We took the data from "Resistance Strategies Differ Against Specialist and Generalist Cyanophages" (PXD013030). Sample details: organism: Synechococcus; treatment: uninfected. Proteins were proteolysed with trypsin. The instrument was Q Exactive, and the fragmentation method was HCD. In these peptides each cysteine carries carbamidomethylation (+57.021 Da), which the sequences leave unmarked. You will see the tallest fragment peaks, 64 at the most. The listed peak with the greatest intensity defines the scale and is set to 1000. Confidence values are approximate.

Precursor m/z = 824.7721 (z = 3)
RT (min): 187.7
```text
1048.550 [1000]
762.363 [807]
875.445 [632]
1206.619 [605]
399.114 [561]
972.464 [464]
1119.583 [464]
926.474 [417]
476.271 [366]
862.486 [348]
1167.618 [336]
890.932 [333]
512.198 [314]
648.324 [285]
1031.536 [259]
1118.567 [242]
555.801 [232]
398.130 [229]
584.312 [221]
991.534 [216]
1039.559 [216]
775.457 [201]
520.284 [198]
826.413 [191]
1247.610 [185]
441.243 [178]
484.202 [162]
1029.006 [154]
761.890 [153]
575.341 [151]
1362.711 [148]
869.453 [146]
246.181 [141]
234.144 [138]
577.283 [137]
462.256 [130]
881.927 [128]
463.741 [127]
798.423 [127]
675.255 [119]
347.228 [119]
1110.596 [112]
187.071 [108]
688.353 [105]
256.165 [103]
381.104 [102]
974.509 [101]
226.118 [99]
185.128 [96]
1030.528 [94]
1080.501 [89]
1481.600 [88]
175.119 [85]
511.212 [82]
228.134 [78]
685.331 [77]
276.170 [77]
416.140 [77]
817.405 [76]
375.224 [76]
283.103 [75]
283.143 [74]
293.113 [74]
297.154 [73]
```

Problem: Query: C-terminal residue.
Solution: Lysine [K].

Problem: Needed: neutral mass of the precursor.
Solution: 2471.294 Da; that is (m/z − 1.00728) times 3.

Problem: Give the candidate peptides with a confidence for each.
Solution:
* LAAANPM[+15.9949]LAGLAGVSAGESSLVTEVK | 99%

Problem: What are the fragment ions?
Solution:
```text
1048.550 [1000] [y10+]
762.363 [807] [none]
875.445 [632] [none]
1206.619 [605] [y12+]
399.114 [561] [none]
972.464 [464] [none]
1119.583 [464] [y11+]
926.474 [417] [b10+]
476.271 [366] [y4+]
862.486 [348] [y8+]
1167.618 [336] [b13+]
890.932 [333] [none]
512.198 [314] [none]
648.324 [285] [none]
1031.536 [259] [none]
1118.567 [242] [none]
555.801 [232] [none]
398.130 [229] [none]
584.312 [221] [none]
991.534 [216] [y9+]
1039.559 [216] [b11+]
775.457 [201] [y7+]
520.284 [198] [b6-H2O+]
826.413 [191] [none]
1247.610 [185] [none]
441.243 [178] [b5+]
484.202 [162] [none]
1029.006 [154] [none]
761.890 [153] [none]
575.341 [151] [y5+]
1362.711 [148] [y14+]
869.453 [146] [b9+]
246.181 [141] [y2+]
234.144 [138] [none]
577.283 [137] [none]
462.256 [130] [none]
881.927 [128] [none]
463.741 [127] [none]
798.423 [127] [b8+]
675.255 [119] [none]
347.228 [119] [none]
1110.596 [112] [b12+]
187.071 [108] [internal GE]
688.353 [105] [none]
256.165 [103] [b3+]
381.104 [102] [none]
974.509 [101] [y9-NH3+]
226.118 [99] [none]
185.128 [96] [b2+]
1030.528 [94] [none]
1080.501 [89] [none]
1481.600 [88] [none]
175.119 [85] [none]
511.212 [82] [none]
228.134 [78] [internal AGV]
685.331 [77] [b7+]
276.170 [77] [none]
416.140 [77] [none]
817.405 [76] [none]
375.224 [76] [y3+]
283.103 [75] [none]
283.143 [74] [none]
293.113 [74] [none]
297.154 [73] [none]
```

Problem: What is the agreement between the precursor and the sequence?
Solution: Theoretical m/z = 824.7720, thus error = +0.1 ppm.

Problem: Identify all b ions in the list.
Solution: b2, b3, b5, b7, b8, b9, b10, b11, b12 and b13.